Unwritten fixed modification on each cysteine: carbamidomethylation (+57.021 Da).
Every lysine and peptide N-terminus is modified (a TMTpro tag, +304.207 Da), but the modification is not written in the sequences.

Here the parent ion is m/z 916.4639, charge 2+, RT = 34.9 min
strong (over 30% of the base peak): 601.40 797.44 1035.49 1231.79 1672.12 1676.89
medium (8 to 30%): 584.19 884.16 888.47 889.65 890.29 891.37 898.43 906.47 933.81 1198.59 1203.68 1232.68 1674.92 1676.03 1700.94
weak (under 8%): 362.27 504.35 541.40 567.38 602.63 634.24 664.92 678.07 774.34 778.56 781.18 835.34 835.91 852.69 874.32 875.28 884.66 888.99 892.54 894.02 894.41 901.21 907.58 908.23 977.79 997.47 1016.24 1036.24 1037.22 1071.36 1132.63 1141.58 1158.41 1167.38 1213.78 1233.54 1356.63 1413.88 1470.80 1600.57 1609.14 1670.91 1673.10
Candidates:
  GGGGTGSGAEPVPGASNR - 99%
Modifications: only the fixed ones
Chemical formula: C68[13C]7H123N23[15N]2O28
Theoretical neutral mass: 1830.9145 Da
Share of listed intensity explained: 50%
Bonds covered: 11 of 17
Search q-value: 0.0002
From protein: Protein unc-119 homolog A (Unc119, Q9Z2R6)
Position in protein: 6-23
Organism: Mus musculus
Matched peaks: 1231.79 -> b12 | 797.44 -> y8 | 1035.49 -> b10 | 601.40 -> y6 | 584.19 -> y6-NH3 | 888.47 -> b9-H2O | 906.47 -> b9 | 1203.68 -> a12 | 1232.68 -> b12 13C | 1198.59 -> y13 | 997.47 -> y10 | 1132.63 -> b11 | 1141.58 -> y12 | 778.56 -> b7 | 362.27 -> b1 | 634.24 -> b5 | 1356.63 -> y15 | 504.35 -> y5 | 1470.80 -> y17 | 835.34 -> b8

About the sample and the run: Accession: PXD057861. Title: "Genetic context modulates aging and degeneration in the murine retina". Sampled organism(s): Mus musculus. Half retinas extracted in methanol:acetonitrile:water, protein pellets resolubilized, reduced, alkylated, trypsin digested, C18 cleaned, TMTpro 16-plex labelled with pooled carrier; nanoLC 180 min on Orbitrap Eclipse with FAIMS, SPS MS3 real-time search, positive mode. Proteins were subjected to digestion with trypsin. MS/MS on Orbitrap Eclipse, fragmentation by CID. Expect fragment mass errors of up to 0.5 m/z.